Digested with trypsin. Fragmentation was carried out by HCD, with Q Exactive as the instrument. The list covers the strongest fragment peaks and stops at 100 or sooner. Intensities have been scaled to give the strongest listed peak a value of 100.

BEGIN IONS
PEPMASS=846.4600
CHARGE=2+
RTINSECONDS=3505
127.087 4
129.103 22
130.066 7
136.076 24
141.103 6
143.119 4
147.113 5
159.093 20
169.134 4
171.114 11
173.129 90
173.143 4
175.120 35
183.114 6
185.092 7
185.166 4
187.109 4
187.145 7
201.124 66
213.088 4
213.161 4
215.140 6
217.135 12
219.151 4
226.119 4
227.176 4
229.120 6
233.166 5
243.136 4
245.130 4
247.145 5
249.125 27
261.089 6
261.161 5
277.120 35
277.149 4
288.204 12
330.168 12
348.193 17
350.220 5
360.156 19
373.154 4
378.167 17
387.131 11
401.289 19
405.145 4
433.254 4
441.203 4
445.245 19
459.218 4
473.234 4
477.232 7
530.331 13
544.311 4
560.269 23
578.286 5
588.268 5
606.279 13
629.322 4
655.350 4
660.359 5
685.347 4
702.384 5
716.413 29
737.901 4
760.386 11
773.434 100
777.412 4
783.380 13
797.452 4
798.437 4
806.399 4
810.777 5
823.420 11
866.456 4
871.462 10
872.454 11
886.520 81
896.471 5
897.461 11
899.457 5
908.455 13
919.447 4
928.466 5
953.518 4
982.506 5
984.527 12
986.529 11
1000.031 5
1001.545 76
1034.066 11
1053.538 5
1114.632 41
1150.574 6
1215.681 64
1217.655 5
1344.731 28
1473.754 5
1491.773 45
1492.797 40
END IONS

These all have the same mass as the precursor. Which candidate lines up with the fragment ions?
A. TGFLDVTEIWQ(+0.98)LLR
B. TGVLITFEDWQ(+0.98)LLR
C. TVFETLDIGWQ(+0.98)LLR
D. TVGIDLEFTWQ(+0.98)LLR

Candidate C, TVFETLDIGWQ(+0.98)LLR. Matching the b and y ions to the spectrum gives 5 for A, 5 for B, 16 for C and 7 for D.

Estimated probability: 0.99
Annotation: [(773.434, "y6"), (173.129, "a2"), (886.520, "y7"), (1001.545, "y8"), (201.124, "b2"), (1215.681, "y10"), (1114.632, "y9"), (277.120, "int(FE)"), (175.120, "y1"), (716.413, "y5"), (1344.731, "y11"), (249.125, "int(FE-CO)"), (560.269, "b5-H2O"), (159.093, "imm(W)"), (360.156, "int(FET-H2O)"), (401.289, "y3"), (378.167, "int(FET)"), (348.193, "b3"), (530.331, "y4"), (984.527, "y8-NH3"), (330.168, "int(TLD)"), (288.204, "y2"), (171.114, "int(IG)"), (477.232, "b4"), (187.145, "int(TL-CO)"), (215.140, "int(TL)"), (229.120, "int(LD)"), (183.114, "b2-H2O"), (578.286, "b5"), (247.145, "int(VF)"), (219.151, "int(VF-CO)"), (143.119, "int(IG-CO)"), (806.399, "b7"), (373.154, "int(GWQ(+0.98))"), (243.136, "int(Q(+0.98)L)"), (227.176, "int(LL)")]